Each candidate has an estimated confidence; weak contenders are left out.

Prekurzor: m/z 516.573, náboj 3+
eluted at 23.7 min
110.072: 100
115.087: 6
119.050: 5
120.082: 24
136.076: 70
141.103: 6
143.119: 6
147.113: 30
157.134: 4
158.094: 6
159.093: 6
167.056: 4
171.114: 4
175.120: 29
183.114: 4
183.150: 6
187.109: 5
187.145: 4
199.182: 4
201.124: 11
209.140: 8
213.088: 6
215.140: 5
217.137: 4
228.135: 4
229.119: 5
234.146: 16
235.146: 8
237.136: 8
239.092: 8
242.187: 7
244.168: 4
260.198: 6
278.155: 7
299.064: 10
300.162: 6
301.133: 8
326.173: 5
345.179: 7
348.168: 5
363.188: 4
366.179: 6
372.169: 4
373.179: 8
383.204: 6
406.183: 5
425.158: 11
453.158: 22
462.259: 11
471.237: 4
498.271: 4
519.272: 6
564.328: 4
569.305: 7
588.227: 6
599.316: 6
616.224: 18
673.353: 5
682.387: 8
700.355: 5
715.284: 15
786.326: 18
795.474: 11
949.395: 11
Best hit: C[Pyro-carbamidomethyl]TAHYVAYHVESK (0.70); alternatively something else (0.30)
Neutral mass: 1546.697 Da
Fragment matches: 110.072 -> imm(H), 136.076 -> imm(Y), 143.119 -> internal-VA-CO, 147.113 -> y1, 171.114 -> internal-VA, 201.124 -> internal-VE-CO, 209.140 -> internal-HV-CO, 229.119 -> internal-VE, 234.146 -> y2, 237.136 -> internal-HV, 300.162 -> y5 2+, 301.133 -> internal-HY, 345.179 -> y3-H2O, 348.168 -> internal-HVE-H2O, 363.188 -> y3, 366.179 -> internal-HVE, 372.169 -> internal-AHY, 373.179 -> y6-NH3 2+, 453.158 -> b4, 462.259 -> y4, 471.237 -> internal-AHYV, 588.227 -> a5, 599.316 -> y5, 616.224 -> b5, 715.284 -> b6, 786.326 -> b7, 949.395 -> b8

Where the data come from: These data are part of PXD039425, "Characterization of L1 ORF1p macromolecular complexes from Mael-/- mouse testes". The biological material was derived from Mus musculus. Conditions of this sample: strain: C57BL/6; material: testis extract; genotype: Mael knockout; time: 3 months of age; treatment: anti-ORF1p immunoprecipitation; rnase treatment: none. The digest was prepared with trypsin. Acquisition: HCD on Q Exactive.